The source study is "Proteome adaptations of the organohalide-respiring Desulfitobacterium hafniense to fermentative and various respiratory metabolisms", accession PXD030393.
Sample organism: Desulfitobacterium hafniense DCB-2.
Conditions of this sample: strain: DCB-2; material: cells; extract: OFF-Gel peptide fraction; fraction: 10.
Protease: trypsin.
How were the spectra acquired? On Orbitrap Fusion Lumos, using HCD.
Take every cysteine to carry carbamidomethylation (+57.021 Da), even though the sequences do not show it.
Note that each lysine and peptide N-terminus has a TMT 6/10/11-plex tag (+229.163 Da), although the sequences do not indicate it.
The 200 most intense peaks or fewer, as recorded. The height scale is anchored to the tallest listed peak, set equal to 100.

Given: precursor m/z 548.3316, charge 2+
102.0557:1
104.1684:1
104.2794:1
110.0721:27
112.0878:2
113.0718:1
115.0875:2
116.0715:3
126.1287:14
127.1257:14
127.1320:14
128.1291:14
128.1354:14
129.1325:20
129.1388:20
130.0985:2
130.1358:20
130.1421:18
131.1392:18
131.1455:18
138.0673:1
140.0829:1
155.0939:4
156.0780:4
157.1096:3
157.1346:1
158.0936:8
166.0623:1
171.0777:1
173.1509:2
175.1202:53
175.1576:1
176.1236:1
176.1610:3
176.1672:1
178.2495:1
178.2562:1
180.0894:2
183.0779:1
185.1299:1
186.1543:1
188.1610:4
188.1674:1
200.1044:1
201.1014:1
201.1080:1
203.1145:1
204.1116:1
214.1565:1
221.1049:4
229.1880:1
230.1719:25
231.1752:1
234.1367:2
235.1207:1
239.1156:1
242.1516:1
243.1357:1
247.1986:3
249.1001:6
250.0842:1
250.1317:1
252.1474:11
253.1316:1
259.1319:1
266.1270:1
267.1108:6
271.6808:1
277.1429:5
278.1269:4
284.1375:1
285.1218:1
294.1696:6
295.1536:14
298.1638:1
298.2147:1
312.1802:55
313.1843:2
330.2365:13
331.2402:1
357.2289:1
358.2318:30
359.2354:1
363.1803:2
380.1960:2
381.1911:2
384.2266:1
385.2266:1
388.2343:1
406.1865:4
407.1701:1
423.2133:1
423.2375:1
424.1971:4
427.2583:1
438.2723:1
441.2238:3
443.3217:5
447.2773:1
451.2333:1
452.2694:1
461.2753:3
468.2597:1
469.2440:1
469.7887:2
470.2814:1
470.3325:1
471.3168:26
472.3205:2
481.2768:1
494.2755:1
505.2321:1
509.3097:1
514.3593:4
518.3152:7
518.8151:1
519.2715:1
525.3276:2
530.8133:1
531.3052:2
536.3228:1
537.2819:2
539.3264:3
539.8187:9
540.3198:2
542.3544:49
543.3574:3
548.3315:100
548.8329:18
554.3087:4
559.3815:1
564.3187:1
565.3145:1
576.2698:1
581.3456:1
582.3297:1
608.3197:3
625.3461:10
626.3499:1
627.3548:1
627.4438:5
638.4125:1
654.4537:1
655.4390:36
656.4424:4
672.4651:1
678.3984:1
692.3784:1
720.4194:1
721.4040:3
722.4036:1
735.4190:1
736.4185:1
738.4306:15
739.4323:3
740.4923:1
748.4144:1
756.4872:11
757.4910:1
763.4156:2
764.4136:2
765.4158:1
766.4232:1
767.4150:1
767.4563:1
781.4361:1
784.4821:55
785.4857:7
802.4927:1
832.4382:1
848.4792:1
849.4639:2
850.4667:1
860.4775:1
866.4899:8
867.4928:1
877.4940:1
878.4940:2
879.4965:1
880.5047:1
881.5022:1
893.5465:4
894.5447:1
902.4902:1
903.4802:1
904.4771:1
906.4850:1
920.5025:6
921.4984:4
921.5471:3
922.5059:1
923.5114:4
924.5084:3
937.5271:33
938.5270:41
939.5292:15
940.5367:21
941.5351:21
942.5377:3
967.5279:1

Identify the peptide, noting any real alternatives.
QLALEHR
Certainty: 99%
Could also be: -

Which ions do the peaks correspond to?
- p(2+), 548.3315
- y2, 312.1802
- b5, 784.4821
- y1, 175.1202
- b3, 542.3544
- b4, 655.4390
- b1, 358.2318
- imm. H, 110.0721
- b2, 471.3168
- intact tag, 230.1719
- tag reporter, 129.1325
- tag reporter, 129.1388
- tag reporter, 130.1358
- tag reporter, 130.1421
- tag reporter, 131.1392
- p(2+) M+1, 548.8329
- tag reporter, 131.1455
- y6, 738.4306
- tag reporter, 127.1320
- tag reporter, 126.1287
- tag reporter, 127.1257
- y2-NH3, 295.1536
- tag reporter, 128.1354
- tag reporter, 128.1291
- a1, 330.2365
- a5, 756.4872
- y5, 625.3461
- p-NH3(2+), 539.8187
- y1-NH3, 158.0936
- b5 M+1, 785.4857
- internal EH-H2O, 249.1001
- internal EH, 267.1108
- y2-H2O, 294.1696
- a2, 443.3217
- a4, 627.4438
- a3, 514.3593
- y4, 554.3087
- b4 M+1, 656.4424
- a6, 893.5465
- y3-NH3, 424.1971
- y6-NH3, 721.4040
- b3 M+1, 543.3574
- p-H2O(2+), 539.3264
- b6, 921.5471
- y1-H2O, 157.1096
- y3, 441.2238
- b6(2+), 461.2753
- y5-NH3, 608.3197
- y6 M+1, 739.4323
- imm. R-NH3, 112.0878
- y4-NH3, 537.2819
- y2 M+1, 313.1843
- b2 M+1, 472.3205
- p-NH3(2+) M+1, 540.3198
- internal LEH, 380.1960
- b3-NH3, 525.3276
- b5-NH3, 767.4563
- internal LA, 185.1299
- a5 M+1, 757.4910
- imm. E, 102.0557
- y5 M+1, 626.3499
- y1 M+1, 176.1236
- internal ALEH, 451.2333
- internal EH-CO, 239.1156
- b1 M+1, 359.2354
- internal LE, 243.1357
- b4-NH3, 638.4125
- internal LALE, 427.2583
- a6 M+1, 894.5447
- internal LA-CO, 157.1346
- y3-H2O, 423.2133
- internal LAL, 298.2147
- b6-H2O(2+), 452.2694
- a1 M+1, 331.2402
- y6-NH3 M+1, 722.4036
- y6-H2O, 720.4194
- y5 M+2, 627.3548
- intact tag M+1, 231.1752